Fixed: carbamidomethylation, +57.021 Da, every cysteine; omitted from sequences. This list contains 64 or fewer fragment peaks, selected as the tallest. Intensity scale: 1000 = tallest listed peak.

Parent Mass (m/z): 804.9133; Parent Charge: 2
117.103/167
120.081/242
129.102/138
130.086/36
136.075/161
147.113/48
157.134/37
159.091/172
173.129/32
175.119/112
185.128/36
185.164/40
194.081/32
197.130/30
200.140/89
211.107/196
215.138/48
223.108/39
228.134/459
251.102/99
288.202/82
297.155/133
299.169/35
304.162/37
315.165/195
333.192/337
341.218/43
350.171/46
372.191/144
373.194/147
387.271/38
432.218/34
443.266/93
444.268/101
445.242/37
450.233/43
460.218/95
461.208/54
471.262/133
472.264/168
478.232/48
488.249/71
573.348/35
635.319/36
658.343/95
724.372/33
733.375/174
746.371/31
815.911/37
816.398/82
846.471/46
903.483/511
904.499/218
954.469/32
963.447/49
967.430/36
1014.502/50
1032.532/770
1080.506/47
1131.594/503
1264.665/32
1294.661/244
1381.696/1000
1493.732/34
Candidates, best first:
- VQSYVEGLCWVLR (99%)
Modified residues: only the fixed ones | Precursor mass error: -0.6 ppm | Bond coverage: 11 of 12 | Source protein: 5'-3' exoribonuclease 2 (XRN2, Q9H0D6) | Position in protein: 539-551 | Precursor neutral mass: 1607.812 Da
Explained peaks:
y11	1381.696
y8	1032.532
y7	903.483
y9	1131.594
b2	228.134
y10	1294.661
b2-NH3	211.107
b3	315.165
y5	733.375
immonium W	159.091
immonium Y	136.075
b3-H2O	297.155
y1	175.119
int. SY	251.102
b4-H2O	460.218
a2	200.140
y2	288.202
b4-NH3	461.208
y8-H2O	1014.502
b4	478.232
int. SYV	350.171
y6	846.471
a4	450.233
int. SY-CO	223.108
y3	387.271
y4	573.348
y12-H2O^2	746.371

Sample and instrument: organism=Homo sapiens. Experimental condition: run type: fraction series; strain: MHCC97H; material: cells; health: hepatocellular carcinoma; method: Q Exactive, data-dependent LC-MS/MS; fraction: fraction 16. The experiment used HCD for fragmentation.